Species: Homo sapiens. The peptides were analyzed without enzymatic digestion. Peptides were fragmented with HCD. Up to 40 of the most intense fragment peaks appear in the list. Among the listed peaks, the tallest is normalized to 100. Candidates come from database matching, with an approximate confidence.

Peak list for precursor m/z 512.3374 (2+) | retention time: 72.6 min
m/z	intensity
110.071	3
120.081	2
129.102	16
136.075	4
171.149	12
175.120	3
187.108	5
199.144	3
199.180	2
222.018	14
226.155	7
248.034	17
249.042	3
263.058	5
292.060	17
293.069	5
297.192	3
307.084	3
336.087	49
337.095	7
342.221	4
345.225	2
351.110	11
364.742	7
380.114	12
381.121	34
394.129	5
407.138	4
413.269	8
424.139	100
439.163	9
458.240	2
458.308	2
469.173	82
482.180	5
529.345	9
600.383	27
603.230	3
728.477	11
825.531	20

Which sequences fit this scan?
#1 VVPKAAIVAR, probability 0.99

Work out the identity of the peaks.
175.120 -> y1 +R | 345.225 -> y3 +VA | 458.308 -> y4 +I | 529.345 -> y5 +A | 600.383 -> y6 +A | 728.477 -> y7 +K | 364.742 -> y7++ | 825.531 -> y8 +P | 413.269 -> y8++ | 199.144 -> b2 +VV | 171.149 -> a2

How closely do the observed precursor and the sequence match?
The m/z should be 512.3373 in theory, so the error is +0.2 ppm.